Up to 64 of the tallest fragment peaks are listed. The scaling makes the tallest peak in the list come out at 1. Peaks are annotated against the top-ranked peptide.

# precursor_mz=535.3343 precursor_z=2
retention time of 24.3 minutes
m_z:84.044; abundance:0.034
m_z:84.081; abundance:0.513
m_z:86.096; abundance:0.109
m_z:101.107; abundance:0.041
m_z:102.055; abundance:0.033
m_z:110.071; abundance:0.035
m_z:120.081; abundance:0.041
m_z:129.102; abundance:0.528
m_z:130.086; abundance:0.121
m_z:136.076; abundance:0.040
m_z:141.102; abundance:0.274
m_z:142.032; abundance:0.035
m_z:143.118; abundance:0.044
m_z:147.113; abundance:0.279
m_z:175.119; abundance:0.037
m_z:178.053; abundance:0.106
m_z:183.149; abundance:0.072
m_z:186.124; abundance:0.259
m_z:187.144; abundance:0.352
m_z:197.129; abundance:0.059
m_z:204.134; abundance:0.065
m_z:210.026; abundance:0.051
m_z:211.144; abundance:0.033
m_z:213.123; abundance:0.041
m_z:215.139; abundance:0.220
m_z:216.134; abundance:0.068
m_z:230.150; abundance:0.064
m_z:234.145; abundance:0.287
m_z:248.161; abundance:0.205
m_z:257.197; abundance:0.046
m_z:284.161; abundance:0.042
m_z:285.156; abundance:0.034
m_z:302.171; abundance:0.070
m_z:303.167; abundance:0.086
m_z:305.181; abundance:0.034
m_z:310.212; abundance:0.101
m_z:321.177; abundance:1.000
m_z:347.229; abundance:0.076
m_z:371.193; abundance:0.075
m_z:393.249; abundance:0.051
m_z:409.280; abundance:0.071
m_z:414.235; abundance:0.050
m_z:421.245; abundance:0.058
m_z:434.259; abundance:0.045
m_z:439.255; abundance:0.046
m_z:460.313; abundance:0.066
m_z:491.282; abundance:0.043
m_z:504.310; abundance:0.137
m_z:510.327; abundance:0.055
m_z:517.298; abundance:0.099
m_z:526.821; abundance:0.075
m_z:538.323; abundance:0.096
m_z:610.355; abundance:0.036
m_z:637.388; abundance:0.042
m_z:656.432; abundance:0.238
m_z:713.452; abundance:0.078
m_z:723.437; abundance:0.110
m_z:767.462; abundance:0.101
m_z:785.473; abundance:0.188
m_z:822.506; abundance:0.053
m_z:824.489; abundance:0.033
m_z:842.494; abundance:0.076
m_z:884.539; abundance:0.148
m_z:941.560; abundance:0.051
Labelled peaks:
- 84.081: imm K-NH3
- 86.096: imm L/I
- 101.107: a1
- 129.102: y1-H2O
- 130.086: y1-NH3
- 147.113: y1
- 211.144: b2-NH3
- 230.150: y2-H2O
- 248.161: y2
- 310.212: PVL internal
- 347.229: y3
- 409.280: PVLV internal
- 414.235: b3
- 460.313: y4
- 510.327: PVLVT internal
- 526.821: precursor-NH3^2+
- 610.355: b5
- 656.432: y6
- 723.437: b6
- 822.506: b7
- 824.489: y7-H2O
- 842.494: y7
- 941.560: y8
Proposed peptide: KVE(+57.02)PVLVTK [0.35] or (+57.02)-KVEPVLVTK [0.25] or K(+57.02)VEPVLVTK [0.25]
The doubt is over which residue is modified.
From protein: Kinectin (Ktn1, Q61595); Protein positions: 142-150

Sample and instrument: Sample origin: Mus musculus. Protease used: trypsin. Spectra from Orbitrap Eclipse, fragmentation method HCD.